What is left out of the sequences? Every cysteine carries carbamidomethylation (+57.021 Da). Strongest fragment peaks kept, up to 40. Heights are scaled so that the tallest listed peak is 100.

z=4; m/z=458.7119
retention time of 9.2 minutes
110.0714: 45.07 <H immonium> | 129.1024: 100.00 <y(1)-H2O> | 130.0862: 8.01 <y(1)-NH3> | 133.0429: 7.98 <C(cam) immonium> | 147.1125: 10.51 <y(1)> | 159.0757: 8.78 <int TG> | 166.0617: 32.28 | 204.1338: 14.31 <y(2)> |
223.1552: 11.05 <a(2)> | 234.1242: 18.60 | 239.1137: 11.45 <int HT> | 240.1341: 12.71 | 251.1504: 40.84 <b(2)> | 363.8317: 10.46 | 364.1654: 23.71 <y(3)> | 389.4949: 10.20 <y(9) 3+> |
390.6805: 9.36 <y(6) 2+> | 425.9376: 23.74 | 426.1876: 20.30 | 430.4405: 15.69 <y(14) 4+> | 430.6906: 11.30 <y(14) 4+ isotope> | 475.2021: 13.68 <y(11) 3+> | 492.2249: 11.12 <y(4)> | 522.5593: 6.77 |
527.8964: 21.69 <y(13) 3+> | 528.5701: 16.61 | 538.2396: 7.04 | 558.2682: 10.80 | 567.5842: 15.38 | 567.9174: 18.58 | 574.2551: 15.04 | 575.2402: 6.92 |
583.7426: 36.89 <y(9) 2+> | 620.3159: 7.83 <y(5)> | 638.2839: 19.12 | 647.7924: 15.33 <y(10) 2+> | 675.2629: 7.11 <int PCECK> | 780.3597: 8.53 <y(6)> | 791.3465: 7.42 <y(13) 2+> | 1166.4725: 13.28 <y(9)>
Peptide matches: {"IHTGEKPCECKQCGK": "99%"}
Theoretical neutral mass: 1830.8175 Da; Intensity explained: 67%; Neutral mass: 1830.818 Da

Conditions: Conditions of this sample: run type: standard. Fragmentation was carried out by HCD. The sample consists of synthetic peptides.